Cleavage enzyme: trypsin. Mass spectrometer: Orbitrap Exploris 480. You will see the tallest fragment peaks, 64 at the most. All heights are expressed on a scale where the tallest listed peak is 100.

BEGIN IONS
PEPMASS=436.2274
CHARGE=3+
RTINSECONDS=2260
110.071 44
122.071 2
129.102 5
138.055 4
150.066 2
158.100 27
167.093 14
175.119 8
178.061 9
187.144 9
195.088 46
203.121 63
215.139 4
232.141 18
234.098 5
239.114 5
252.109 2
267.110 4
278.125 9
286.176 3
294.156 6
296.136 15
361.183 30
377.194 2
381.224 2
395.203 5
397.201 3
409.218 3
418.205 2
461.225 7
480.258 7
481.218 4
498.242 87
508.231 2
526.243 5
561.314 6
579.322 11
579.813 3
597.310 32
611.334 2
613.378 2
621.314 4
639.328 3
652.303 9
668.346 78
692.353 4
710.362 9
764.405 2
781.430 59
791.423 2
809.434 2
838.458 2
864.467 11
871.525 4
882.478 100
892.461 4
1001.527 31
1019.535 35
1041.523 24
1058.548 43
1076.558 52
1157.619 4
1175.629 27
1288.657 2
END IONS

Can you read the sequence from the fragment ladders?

The precursor at m/z 436.2274, charge 3+, has a neutral mass of 1305.660 Da.

y ions, from the C-terminus, starting at water plus a proton (19.018):
y1 175.119: +156.101 = R
y2 232.141: +57.022 = G
y3 361.183: +129.042 = E
y4 498.242: +137.059 = H
y5 597.310: +99.068 = V
y6 668.346: +71.036 = A
y7 781.430: +113.084 = L/I
y8 882.478: +101.048 = T
y9 1019.535: +137.057 = H
y10 1076.558: +57.023 = G
y11 1175.629: +99.071 = V
The whole peptide (MH+) lies 131.04 above the last y ion, matching M

b-ion series, N-terminus onward, starting at 1.007 (a proton):
b 526.243: +525.236 = a gap that this step does not resolve
b 639.328: +113.085 = L/I
b 710.362: +71.034 = A
b 809.434: +99.072 = V

Peptide: MVGHTIAVHEGR | calculated mass: 1305.661 Da. These steps cannot tell L from I.

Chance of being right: 0.99
Assigned peaks:
mz,ion
175.119,y1
232.141,y2
361.183,y3
498.242,y4
597.310,y5
668.346,y6
781.430,y7
882.478,y8
1019.535,y9
1076.558,y10
1175.629,y11
526.243,b5
639.328,b6
710.362,b7
809.434,b8
481.218,y4-NH3
764.405,y7-NH3
864.467,y8-H2O
1001.527,y9-H2O
1058.548,y10-H2O
1157.619,y11-H2O
508.231,b5-H2O
621.314,b6-H2O
692.353,b7-H2O
791.423,b8-H2O
203.121,a2
611.334,a6
167.093,internal GH-CO
187.144,internal TI-CO
195.088,internal GH
215.139,internal TI
239.114,internal HT
267.110,internal HE
278.125,internal GHT-H2O
286.176,internal TIA
294.156,internal VGH
296.136,internal GHT
395.203,internal VGHT
409.218,internal GHTI
110.071,H immonium